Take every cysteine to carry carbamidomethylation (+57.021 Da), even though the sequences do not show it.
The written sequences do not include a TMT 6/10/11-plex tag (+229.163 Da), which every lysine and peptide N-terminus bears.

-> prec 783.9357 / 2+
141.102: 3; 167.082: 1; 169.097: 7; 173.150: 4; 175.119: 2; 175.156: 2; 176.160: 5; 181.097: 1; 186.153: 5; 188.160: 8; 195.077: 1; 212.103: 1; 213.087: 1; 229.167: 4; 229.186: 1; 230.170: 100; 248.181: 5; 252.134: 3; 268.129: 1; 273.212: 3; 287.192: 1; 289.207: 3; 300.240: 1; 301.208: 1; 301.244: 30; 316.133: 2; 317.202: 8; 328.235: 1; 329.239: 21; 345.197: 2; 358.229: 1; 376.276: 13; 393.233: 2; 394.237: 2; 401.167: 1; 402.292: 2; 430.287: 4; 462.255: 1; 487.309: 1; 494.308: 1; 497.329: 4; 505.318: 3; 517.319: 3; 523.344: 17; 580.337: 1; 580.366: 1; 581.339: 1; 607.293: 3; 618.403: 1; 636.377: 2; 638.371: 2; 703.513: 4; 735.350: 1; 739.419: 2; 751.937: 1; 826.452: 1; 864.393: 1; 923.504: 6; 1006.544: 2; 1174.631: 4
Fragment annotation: y1 +K = 376.276, y2 +F = 523.344, y3 +D = 638.371, y4 +T = 739.419, y5 +S = 826.452, y6 +P = 923.504, y6^2 = 462.255, b1 +V = 329.239, b3 +PA = 497.329, y7-CH4SO = 1006.544, y9-CH4SO = 1174.631, b4-CH4SO = 580.366, a1 = 301.244, parent-CH4SO^2 = 751.937, internal PAM[+15.9949] = 316.133, internal PSTD = 401.167, intact tag = 230.170
Proposed sequence: VPAM[+15.9949]PSTDFK
Confidence: 99%
Alternative assignments: -
Mods: oxidation on M4 | Error: +2.5 ppm | Share of listed intensity explained: 65% | Backbone bonds with an ion: 8 of 9 | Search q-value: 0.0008 | Measured neutral mass: 1565.857 Da | Stretches of unproven order: P2-A3

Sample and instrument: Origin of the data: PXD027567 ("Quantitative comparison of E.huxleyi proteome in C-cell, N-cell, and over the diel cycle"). Origin (species): Emiliania huxleyi. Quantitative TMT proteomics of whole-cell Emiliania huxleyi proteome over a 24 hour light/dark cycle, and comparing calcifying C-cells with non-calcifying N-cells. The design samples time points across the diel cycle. The protease here was trypsin. MS/MS on Q Exactive HF, fragmentation by HCD.